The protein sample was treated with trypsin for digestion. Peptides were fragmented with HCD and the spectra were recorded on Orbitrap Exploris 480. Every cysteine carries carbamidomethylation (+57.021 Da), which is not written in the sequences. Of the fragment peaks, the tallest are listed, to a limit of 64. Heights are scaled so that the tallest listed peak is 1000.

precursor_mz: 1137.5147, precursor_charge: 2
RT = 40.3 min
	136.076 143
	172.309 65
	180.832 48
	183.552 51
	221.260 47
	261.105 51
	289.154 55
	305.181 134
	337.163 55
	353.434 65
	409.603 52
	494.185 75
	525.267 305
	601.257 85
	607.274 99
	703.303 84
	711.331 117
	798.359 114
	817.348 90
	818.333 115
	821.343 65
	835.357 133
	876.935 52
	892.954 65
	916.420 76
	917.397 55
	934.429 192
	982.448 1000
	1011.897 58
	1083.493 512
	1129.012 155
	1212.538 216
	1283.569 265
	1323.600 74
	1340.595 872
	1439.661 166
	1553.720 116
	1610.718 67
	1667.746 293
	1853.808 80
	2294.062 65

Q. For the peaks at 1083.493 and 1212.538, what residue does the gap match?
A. The spacing comes out at 129.045. That corresponds to glutamate (E), residue mass 129.043.

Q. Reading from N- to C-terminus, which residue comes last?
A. K (lysine).

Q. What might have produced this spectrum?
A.
1. LGYSGEGGNVGAETPSSGEGYGTK [0.99]

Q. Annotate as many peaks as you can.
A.
y3	305.181
y5	525.267
y7	711.331
y8	798.359
y10	982.448
y11	1083.493
y12	1212.538
y13	1283.569
y14	1340.595
y15	1439.661
y16	1553.720
y17	1610.718
y18	1667.746
y20	1853.808
b6	607.274
b9	835.357
b10	934.429
b8-H2O	703.303
b9-H2O	817.348
b9-NH3	818.333
b10-H2O	916.420
b10-NH3	917.397
p-NH3^2+	1129.012
immonium Y	136.076

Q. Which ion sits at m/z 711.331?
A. mz=711.331; ion=y7; description=the last 7 residues (GEGYGTK), charge 1+

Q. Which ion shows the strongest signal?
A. m/z 982.448 represents y10, namely the last 10 residues (PSSGEGYGTK), charge 1+.